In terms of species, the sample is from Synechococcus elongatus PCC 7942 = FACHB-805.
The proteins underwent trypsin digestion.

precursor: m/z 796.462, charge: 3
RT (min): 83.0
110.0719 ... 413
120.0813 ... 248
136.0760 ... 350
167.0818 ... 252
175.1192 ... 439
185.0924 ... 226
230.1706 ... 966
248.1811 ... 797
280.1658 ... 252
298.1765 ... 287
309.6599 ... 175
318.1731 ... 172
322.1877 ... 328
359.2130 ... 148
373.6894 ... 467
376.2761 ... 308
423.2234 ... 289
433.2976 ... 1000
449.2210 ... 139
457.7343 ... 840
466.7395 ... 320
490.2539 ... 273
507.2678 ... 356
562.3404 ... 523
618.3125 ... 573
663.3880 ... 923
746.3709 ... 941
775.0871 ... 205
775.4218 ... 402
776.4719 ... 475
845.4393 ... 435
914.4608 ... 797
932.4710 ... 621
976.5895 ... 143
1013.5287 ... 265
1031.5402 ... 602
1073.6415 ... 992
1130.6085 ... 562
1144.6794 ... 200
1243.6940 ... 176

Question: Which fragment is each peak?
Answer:
  167.0818 internal PS-H2O
  185.0924 internal PS
  230.1706 tag ion
  280.1658 internal PSL-H2O
  298.1765 internal PSL
  359.2130 b1
  376.2761 y1
  433.2976 y2
  490.2539 b2
  562.3404 y3
  618.3125 b3
  663.3880 y4
  746.3709 b4
  776.4719 y5
  845.4393 b5
  914.4608 b6-H2O
  932.4710 b6
  976.5895 y7
  1013.5287 b7-H2O
  1031.5402 b7
  1073.6415 y8
  1130.6085 b8
  1144.6794 y9
  1243.6940 b9

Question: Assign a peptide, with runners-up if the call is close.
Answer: [TMT6plex]-EMQQVSVVIAPSLLTEGK[TMT6plex], very high, 99%